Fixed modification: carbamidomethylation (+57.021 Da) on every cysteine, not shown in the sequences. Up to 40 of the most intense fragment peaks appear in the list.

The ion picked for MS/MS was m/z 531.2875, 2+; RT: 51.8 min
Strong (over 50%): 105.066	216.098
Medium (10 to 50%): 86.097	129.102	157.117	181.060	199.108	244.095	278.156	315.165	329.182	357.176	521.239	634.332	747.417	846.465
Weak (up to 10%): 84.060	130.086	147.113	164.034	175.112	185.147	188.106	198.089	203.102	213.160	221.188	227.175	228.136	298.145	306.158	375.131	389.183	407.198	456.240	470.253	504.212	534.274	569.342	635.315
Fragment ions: {"86.097": "immonium L/I", "129.102": "y1-H2O", "130.086": "y1-NH3", "147.113": "y1", "188.106": "a2", "198.089": "b2-H2O", "213.160": "int. VL", "216.098": "b2", "227.175": "int. LI", "228.136": "int. QV", "244.095": "int. NE", "278.156": "y2", "298.145": "b3-NH3", "315.165": "b3", "357.176": "int. INE", "375.131": "int. NEM", "389.183": "y3-H2O", "407.198": "y3", "504.212": "y4-NH3", "521.239": "y4", "634.332": "y5", "747.417": "y6", "846.465": "y7"}
Likeliest peptide: SQVLINEMK, very strong, 99%
Chemical formula: C45H80N12O15S
Calculated mass: 1060.5587 Da
Error: +1.7 ppm
Explained intensity: 64%
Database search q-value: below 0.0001
Source protein: Aminopeptidase (pepN, A0A0H2ZN13)
Location: 676-684
Protein's organism: Streptococcus pneumoniae
Measured neutral mass: 1060.560 Da

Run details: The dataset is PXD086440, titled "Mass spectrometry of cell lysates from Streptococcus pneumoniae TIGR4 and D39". Species in the dataset: Streptococcus pneumoniae TIGR4 and Streptococcus pneumoniae D39. Cell lysates of Streptococcus pneumoniae strains TIGR4, a TIGR4 prp deletion mutant and D39 were fractionated by size-exclusion chromatography to identify an unknown protease. Protein bands from SDS-PAGE of the collected fractions were excised and identified by LC-MS/MS. Proteins were subjected to digestion with trypsin. Instrument = Q Exactive HF.